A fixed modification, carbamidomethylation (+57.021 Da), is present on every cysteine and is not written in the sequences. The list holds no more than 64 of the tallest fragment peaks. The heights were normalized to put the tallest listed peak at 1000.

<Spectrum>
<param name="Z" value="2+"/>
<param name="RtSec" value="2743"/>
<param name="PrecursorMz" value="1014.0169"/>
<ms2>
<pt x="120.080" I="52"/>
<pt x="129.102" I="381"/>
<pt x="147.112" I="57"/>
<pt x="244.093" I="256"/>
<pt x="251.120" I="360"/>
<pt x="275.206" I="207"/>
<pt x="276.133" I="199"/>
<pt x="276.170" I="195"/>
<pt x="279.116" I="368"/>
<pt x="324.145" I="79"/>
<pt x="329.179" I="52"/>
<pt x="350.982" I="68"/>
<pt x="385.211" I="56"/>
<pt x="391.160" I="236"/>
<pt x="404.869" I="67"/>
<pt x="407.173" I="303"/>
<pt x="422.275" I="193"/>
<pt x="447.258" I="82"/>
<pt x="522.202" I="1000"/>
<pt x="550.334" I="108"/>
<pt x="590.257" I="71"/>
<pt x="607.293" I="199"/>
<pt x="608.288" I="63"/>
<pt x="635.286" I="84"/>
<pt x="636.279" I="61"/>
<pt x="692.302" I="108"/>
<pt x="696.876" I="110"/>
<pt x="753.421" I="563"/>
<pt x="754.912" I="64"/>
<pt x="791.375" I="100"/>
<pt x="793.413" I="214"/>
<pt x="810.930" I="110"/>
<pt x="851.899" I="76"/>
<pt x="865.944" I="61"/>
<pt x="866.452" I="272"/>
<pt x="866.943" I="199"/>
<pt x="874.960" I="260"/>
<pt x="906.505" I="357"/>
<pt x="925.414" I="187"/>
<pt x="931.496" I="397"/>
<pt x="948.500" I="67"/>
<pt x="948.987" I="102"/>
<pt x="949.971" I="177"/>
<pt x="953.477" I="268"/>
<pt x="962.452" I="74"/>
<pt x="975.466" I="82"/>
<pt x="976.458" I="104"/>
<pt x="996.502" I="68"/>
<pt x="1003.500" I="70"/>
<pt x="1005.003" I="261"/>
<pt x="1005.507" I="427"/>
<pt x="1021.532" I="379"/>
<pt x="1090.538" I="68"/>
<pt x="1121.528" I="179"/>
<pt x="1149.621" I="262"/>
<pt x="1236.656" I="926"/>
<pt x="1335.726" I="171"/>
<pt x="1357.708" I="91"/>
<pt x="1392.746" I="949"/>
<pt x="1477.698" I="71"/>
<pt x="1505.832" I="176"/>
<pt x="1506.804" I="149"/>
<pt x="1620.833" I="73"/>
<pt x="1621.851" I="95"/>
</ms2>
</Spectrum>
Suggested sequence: MFQDIGVSKDLNEQFKK, probability 99%
Modifications: none; Elemental formula: C90H143N23O28S; Species: Homo sapiens; Neutral mass: 2026.019 Da
Peaks accounted for: 147.112 y1 | 275.206 y2 | 422.275 y3 | 550.334 y4 | 793.413 y6 | 906.505 y7 | 1021.532 y8 | 1149.621 y9 | 1236.656 y10 | 1335.726 y11 | 1392.746 y12 | 696.876 y12^2+ | 1505.832 y13 | 753.421 y13^2+ | 810.930 y14^2+ | 874.960 y15^2+ | 948.500 y16^2+ | 279.116 b2 | 407.173 b3 | 522.202 b4 | 635.286 b5 | 692.302 b6 | 791.375 b7 | 1121.528 b10 | 1477.698 b13 | 129.102 y1-18 | 866.452 y15-17^2+ | 251.120 a2 | 607.293 a5 | 1005.003 precursor-18^2+ | 1005.507 precursor-17^2+ | 244.093 int QD | 276.133 int FQ | 276.170 int FK | 385.211 int DIGV | 391.160 int FQD | 120.080 Imm-F

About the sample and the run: This one is from Homo sapiens. The digesting enzyme was trypsin. The technique used to fragment the peptides was HCD.